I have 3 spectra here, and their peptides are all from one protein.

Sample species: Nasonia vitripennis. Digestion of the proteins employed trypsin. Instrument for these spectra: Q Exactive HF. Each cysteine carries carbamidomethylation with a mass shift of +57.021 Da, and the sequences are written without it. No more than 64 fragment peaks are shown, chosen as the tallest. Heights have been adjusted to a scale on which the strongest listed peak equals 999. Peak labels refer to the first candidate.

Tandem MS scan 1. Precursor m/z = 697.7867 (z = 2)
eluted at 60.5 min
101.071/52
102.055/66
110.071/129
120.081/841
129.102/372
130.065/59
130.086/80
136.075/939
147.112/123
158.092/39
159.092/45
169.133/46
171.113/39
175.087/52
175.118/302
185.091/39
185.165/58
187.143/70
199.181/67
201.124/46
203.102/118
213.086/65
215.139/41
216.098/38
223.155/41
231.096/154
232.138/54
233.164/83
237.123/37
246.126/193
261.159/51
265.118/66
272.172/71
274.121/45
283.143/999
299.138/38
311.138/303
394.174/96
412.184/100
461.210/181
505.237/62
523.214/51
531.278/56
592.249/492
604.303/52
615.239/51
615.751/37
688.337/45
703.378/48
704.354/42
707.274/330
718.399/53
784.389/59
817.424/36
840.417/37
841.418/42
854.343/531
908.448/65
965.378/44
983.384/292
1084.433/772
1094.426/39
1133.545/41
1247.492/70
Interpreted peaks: {"y1": 175.118, "y4": 461.210, "y5": 592.249, "y6": 707.274, "y7": 854.343, "y8": 983.384, "y9": 1084.433, "y10": 1247.492, "b2": 311.138, "b3": 412.184, "y1-NH3": 158.092, "y8-H2O": 965.378, "b3-H2O": 394.174, "b4-H2O": 523.214, "a2": 283.143, "internal TE-CO": 203.102, "internal TE-H2O": 213.086, "internal TE": 231.096, "internal YT-CO": 237.123, "internal YT": 265.118, "immonium E": 102.055, "immonium F": 120.081, "immonium Y": 136.075}
Top candidate: FYTEFDMGNDR
Conf.: confident

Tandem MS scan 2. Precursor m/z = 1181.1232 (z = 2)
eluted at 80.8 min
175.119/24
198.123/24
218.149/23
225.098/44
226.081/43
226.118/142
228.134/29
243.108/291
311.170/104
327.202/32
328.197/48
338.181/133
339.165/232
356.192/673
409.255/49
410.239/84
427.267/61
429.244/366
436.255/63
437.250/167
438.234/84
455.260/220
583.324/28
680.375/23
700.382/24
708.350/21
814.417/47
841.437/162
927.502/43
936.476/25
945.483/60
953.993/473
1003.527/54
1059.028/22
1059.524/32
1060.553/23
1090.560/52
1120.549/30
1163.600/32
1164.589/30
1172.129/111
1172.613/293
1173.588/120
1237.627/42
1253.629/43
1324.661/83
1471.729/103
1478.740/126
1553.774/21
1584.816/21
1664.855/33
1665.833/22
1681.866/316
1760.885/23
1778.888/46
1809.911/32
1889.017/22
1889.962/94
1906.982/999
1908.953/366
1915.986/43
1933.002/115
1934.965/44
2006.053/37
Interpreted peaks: {"y2": 218.149, "y4": 429.244, "y7": 814.417, "y8": 927.502, "y9": 1090.560, "y10": 1237.627, "y11": 1324.661, "y12": 1471.729, "y13": 1584.816, "y14": 1681.866, "y14++": 841.437, "y15": 1809.911, "y16": 1906.982, "y16++": 953.993, "y17": 2006.053, "y17++": 1003.527, "b2": 243.108, "b3": 356.192, "b4": 455.260, "b6": 680.375, "b16": 1933.002, "y16-NH3": 1889.962, "y16-NH3++": 945.483, "b2-H2O": 225.098, "b2-NH3": 226.081, "b3-H2O": 338.181, "b3-NH3": 339.165, "b4-H2O": 437.250, "b4-NH3": 438.234, "a3": 328.197, "a4": 427.267, "precursor-NH3++": 1172.613, "internal PQ-CO": 198.123, "internal PQ": 226.118, "internal NL": 228.134, "internal NLV": 327.202, "internal PQPI": 436.255, "internal PQPIF": 583.324}
Top candidate: QNLVPQPIFSFYLNRDPNAK
Conf.: confident

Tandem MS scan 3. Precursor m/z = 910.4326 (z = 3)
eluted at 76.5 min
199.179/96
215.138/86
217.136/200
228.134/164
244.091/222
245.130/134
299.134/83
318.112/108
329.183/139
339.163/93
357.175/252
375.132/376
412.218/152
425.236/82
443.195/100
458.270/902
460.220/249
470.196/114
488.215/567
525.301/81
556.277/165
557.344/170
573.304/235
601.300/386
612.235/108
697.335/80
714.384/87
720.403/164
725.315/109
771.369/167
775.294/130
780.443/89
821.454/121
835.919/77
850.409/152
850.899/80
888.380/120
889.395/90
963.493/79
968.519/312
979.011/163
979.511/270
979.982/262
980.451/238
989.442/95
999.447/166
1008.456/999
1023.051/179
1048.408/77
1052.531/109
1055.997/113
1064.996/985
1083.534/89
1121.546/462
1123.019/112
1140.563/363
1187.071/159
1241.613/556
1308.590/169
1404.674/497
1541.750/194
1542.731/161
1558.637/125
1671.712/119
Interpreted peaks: {"y4": 458.270, "y5": 557.344, "y6": 720.403, "y7": 821.454, "y8": 968.519, "y9": 1083.534, "y10": 1140.563, "y11": 1241.613, "y12": 1404.674, "y13": 1541.750, "y13++": 771.369, "y15++": 850.409, "y19++": 1008.456, "y20++": 1064.996, "y21++": 1121.546, "y22++": 1187.071, "y25++": 1308.590, "b3": 228.134, "b4": 357.175, "b5": 488.215, "b6": 601.300, "b7": 714.384, "y19-H2O++": 999.447, "y20-H2O++": 1055.997, "b4-H2O": 339.163, "a4": 329.183, "a5": 460.220, "a6": 573.304, "internal MI-CO": 217.136, "internal GGE": 244.091, "internal MI": 245.130, "internal GEM": 318.112, "internal GGEM": 375.132}
Top candidate: IGGEMILGGSDSAHYTGDFTYVPVSR
Conf.: confident

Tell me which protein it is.
Peptidase A1 domain-containing protein (100114169, A0A7M7G1X4).

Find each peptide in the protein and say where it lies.
QNLVPQPIFSFYLNRDPNAK (196-215), IGGEMILGGSDSAHYTGDFTYVPVSR (216-241), FYTEFDMGNDR (367-377).

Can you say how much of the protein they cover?
Sequence coverage is 15% (57 of 384 residues).